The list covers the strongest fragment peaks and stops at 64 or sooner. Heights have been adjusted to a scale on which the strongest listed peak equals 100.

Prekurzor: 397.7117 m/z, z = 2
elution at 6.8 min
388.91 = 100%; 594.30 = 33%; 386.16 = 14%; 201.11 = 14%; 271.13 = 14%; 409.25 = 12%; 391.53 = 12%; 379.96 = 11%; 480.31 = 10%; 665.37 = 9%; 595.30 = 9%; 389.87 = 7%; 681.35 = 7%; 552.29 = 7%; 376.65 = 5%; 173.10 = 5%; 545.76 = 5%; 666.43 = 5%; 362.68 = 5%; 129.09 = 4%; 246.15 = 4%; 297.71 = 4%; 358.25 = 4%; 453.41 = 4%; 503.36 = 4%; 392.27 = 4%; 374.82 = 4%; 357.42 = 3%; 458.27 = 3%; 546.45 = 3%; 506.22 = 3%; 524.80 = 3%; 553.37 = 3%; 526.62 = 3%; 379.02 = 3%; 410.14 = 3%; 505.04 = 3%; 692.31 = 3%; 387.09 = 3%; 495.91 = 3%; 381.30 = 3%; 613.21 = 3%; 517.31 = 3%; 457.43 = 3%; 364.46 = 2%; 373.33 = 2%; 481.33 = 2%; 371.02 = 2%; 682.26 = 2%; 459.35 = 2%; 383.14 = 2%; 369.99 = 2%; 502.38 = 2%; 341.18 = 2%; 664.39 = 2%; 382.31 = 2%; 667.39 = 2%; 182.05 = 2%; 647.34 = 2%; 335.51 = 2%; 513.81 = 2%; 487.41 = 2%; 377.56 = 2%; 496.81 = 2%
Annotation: {"a2": 173.10, "b2": 201.11, "y2": 246.15, "b4": 386.16, "b4 iso1": 387.09, "parent-H2O^2+": 388.91, "y3": 409.25, "y3 iso1": 410.14, "y4": 480.31, "y4 iso1": 481.33, "y5": 594.30, "y5 iso1": 595.30, "y6": 681.35, "y6 iso1": 682.26}
Candidate sequences:
#1 LSNAYAR | fairly high
Chemical formula: C34H55N11O11 | Calculated monoisotopic mass: 793.4083 Da | Share of listed intensity explained: 54% | Observed mass: 793.409 Da | Order not shown by the fragments: A6-R7

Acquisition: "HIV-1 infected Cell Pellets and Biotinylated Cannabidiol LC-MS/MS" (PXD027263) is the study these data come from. The sample derives from Homo sapiens. The sample: strain: U1 (HIV-1 infected promonocytic cell line); material: cell lysate, PMA-differentiated monocyte-derived macrophages; treatment: biotinylated cannabidiol bait; extract: streptavidin pull-down, high salt wash (TNE300 + 0.1% NP40). Proteins were subjected to digestion with trypsin. The peptide ions were fragmented by CID; the mass spectrometer was Orbitrap Fusion. The fragment scans are low resolution (about ±0.5 m/z).